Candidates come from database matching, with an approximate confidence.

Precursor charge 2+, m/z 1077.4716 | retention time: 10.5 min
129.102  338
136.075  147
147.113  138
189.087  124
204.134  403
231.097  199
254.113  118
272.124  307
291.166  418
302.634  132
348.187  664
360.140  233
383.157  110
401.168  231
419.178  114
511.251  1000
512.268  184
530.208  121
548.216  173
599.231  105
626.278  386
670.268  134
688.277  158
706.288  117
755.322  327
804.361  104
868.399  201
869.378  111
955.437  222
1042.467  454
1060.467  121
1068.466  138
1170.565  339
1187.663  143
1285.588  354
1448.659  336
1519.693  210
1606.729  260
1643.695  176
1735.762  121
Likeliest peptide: STTEESAYDKSSIEDYGSGK
Estimated confidence: very strong, 99%
Competing matches: none in contention
Modified residues: none
Calculated monoisotopic mass: 2152.9284 Da
Share of listed intensity explained: 87%
Bond coverage: 17 of 19
Organism: Brachypodium distachyon
Order taken from the database: S1-T2, T3-E4
Labelled peaks: 129.102 -> y1-H2O | 136.075 -> imm. Y | 147.113 -> y1 | 189.087 -> b2 | 204.134 -> y2 | 231.097 -> internal-TE | 272.124 -> b3-H2O | 291.166 -> y3 | 348.187 -> y4 | 360.140 -> internal-TEE | 401.168 -> b4-H2O | 419.178 -> b4 | 511.251 -> y5 | 530.208 -> b5-H2O | 548.216 -> b5 | 626.278 -> y6 | 688.277 -> b7-H2O | 706.288 -> b7 | 755.322 -> y7 | 868.399 -> y8 | 955.437 -> y9 | 1042.467 -> y10 | 1068.466 -> precursor-H2O^2+ | 1170.565 -> y11 | 1285.588 -> y12 | 1448.659 -> y13 | 1519.693 -> y14 | 1606.729 -> y15 | 1643.695 -> b15 | 1735.762 -> y16

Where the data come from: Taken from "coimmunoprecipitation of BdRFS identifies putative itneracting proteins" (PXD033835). Species sampled: Brachypodium distachyon. Sample details: material: leaf; health: healthy; extract: co-immunoprecipitation eluate, in-gel trypsin digest. The proteins had been digested by trypsin. The measurements used Q Exactive HF as the mass spectrometer and HCD for fragmentation.